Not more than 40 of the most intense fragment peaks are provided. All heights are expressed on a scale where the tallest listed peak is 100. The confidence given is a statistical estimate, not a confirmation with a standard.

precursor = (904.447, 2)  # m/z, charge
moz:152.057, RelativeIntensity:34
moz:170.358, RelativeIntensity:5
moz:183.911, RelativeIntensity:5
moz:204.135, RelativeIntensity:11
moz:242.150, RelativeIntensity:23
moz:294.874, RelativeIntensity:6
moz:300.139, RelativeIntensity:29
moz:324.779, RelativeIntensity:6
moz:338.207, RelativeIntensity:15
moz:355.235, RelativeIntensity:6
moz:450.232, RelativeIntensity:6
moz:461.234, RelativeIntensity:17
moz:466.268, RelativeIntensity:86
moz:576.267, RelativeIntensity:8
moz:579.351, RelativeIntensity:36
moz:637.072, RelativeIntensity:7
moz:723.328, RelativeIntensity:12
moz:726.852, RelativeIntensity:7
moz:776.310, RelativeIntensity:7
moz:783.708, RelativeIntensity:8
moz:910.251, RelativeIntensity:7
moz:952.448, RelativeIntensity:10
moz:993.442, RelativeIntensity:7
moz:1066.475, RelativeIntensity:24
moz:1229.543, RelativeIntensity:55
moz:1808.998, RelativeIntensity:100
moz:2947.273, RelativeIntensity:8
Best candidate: (pyro)-QLLQLYNTQFDGEAGK
Confidence in the match: 0.99
Other candidates: none close
PTMs: cyclisation to pyroglutamate on the N-terminus
Elemental formula: C81H122N20O27
Theoretical neutral mass: 1806.8788 Da
Backbone bonds with an ion: 9 of 15
Organism: Caenorhabditis elegans
Neutral mass: 1806.879 Da
Order not fixed by the main ion series: Q1-L3, T8-Q9, G12-A14, G15-K16
What each peak is: y2 204.135; internal LQ 242.150; b3 338.207; internal LLQ 355.235; y5 461.234; b4 466.268; y6 576.267; b5 579.351; y7 723.328; y13-18(2+) 726.852; y9 952.448; y10 1066.475; y11 1229.543

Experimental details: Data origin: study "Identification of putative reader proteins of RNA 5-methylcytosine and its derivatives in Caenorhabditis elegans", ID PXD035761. The specimen is from Caenorhabditis elegans. Recorded for this sample: material: whole worm lysate, RNA bait pulldown; time: gravid adult; medium: NGM plates with E. coli HB101. Digestion of the proteins employed trypsin. Instrument: Q Exactive. Charge deconvolution was applied to those fragments whose charge was readable.